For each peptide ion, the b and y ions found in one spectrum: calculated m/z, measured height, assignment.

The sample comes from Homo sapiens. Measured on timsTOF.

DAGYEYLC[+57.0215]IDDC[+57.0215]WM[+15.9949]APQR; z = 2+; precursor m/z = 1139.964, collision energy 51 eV
[244.09,69] "b3"
[400.23,60] "y3"
[407.16,46] "b4"
[471.27,70] "y4"
[536.20,71] "b5"
[618.30,53] "y5"
[699.26,66] "b6"
[812.35,100] "b7"
[964.41,74] "y7"
[972.38,48] "b8"
[1079.44,50] "y8"
[1085.46,57] "b9"
[1194.47,54] "y9"
[1200.49,43] "b10"
[1307.55,11] "y10"

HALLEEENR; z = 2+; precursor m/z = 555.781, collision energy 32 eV
[209.10,78] "b2"
[289.16,42] "y2"
[322.19,40] "b3"
[418.20,40] "y3"
[435.27,100] "b4"
[547.25,18] "y4"
[676.29,68] "y5"
[693.36,48] "b6"
[789.37,65] "y6"
[822.40,32] "b7"
[902.46,92] "y7"
[973.49,59] "y8"

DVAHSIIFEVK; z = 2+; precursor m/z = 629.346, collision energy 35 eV
[246.18,75] "y2"
[423.20,46] "b4"
[510.23,100] "b5"
[522.29,94] "y4"
[623.31,51] "b6"
[635.38,55] "y5"
[736.40,100] "b7"
[748.46,33] "y6"
[835.49,97] "y7"
[883.47,54] "b8"
[972.55,46] "y8"
[1012.51,48] "b9"
[1043.59,45] "y9"

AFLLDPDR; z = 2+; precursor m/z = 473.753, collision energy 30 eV
[219.11,28] "b2"
[332.20,20] "b3"
[387.20,100] "y3"
[502.23,33] "y4"
[615.31,48] "y5"
[728.39,42] "y6"
[875.46,34] "y7"

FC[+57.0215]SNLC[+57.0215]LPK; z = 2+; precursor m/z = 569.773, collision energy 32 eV
[244.17,58] "y2"
[308.11,39] "b2"
[509.18,41] "b4"
[517.28,67] "y4"
[622.27,41] "b5"
[630.36,61] "y5"
[744.41,38] "y6"
[782.30,20] "b6"
[831.44,100] "y7"
[991.47,44] "y8"
[992.43,52] "b8"

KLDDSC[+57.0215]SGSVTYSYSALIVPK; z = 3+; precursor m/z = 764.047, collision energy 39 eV
[244.17,100] "y2"
[357.21,34] "b3"
[364.24,39] "y7^2"
[456.32,48] "y4"
[472.24,14] "b4"
[475.70,23] "b9^2"
[489.29,45] "y9^2"
[569.40,47] "y5"
[570.82,48] "y10^2"
[575.76,58] "b11^2"
[640.44,45] "y6"
[657.29,63] "b12^2"
[719.30,44] "b6"
[727.47,65] "y7"
[786.42,14] "y15^2"
[806.33,31] "b7"
[863.36,41] "b8"
[890.53,39] "y8"
[950.39,75] "b9"
[977.57,25] "y9"
[1049.46,37] "b10"
[1081.52,23] "y20^2"
[1140.63,44] "y10"
[1150.50,38] "b11"
[1241.68,41] "y11"
[1313.57,12] "b12"

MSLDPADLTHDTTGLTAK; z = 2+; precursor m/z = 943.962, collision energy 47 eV
[319.20,78] "y3"
[332.16,62] "b3"
[447.19,28] "b4"
[489.30,39] "y5"
[544.24,15] "b5"
[590.35,35] "y6"
[615.28,50] "b6"
[691.40,31] "y7"
[730.31,54] "b7"
[806.43,45] "y8"
[843.39,37] "b8"
[943.48,41] "y9"
[944.44,100] "b9"
[1044.53,19] "y10"
[1157.62,35] "y11"
[1196.53,48] "b11"
[1272.64,31] "y12"
[1440.73,8] "y14"

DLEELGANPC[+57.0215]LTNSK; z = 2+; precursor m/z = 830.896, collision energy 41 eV
[348.19,93] "y3"
[449.24,93] "y4"
[487.20,57] "b4"
[562.32,87] "y5"
[600.29,71] "b5"
[657.31,72] "b6"
[722.35,100] "y6"
[728.35,31] "b7"
[819.40,65] "y7"
[842.39,68] "b8"
[933.45,12] "y8"
[1061.50,63] "y10"
[1174.59,56] "y11"

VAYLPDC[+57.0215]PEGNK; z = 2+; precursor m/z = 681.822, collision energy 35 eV
[261.16,66] "y2"
[334.18,80] "b3"
[916.38,48] "y8"
[916.42,42] "b8"
[1029.47,24] "y9"
[1192.53,100] "y10"

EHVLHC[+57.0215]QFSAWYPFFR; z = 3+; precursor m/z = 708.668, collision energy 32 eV
[267.11,57] "b2"
[566.31,82] "y4"
[569.76,70] "b9^2"
[605.28,62] "b10^2"
[616.32,62] "b5"
[729.37,100] "y5"
[779.85,50] "b12^2"
[823.37,35] "y12^2"
[904.41,34] "b7"
[915.45,60] "y6"
[929.45,59] "y14^2"
[986.49,13] "y7"
[1051.48,66] "b8"
[1073.52,32] "y8"
[1209.55,6] "b10"
[1220.59,15] "y9"
[1395.63,41] "b11"

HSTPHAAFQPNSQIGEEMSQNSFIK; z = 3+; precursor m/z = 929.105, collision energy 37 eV
[280.63,100] "b5^2"
[316.15,41] "b6^2"
[425.20,46] "b8^2"
[631.29,44] "b6"
[702.33,27] "b7"
[755.86,70] "y13^2"
[823.43,13] "y7"
[977.46,22] "b9"
[1083.51,25] "y9"

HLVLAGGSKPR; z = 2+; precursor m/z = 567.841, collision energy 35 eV
[251.15,27] "b2"
[350.22,42] "b3"
[544.32,34] "y5"
[601.34,34] "y6"
[672.38,51] "y7"
[785.46,83] "y8"
[863.51,13] "b9"
[884.53,100] "y9"
[997.62,49] "y10"

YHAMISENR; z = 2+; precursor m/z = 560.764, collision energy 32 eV
[301.13,47] "b2"
[372.17,57] "b3"
[418.20,30] "y3"
[505.24,62] "y4"
[618.32,100] "y5"
[749.36,21] "y6"
[820.40,97] "y7"

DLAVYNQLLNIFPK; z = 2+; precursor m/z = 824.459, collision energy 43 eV
[229.12,63] "b2"
[244.17,91] "y2"
[300.16,97] "b3"
[391.23,66] "y3"
[399.22,9] "b4"
[618.36,51] "y5"
[731.45,100] "y6"
[844.53,72] "y7"
[972.59,87] "y8"
[1086.63,49] "y9"
[1144.60,70] "b10"
[1249.69,9] "y10"
[1257.68,76] "b11"
[1419.80,40] "y12"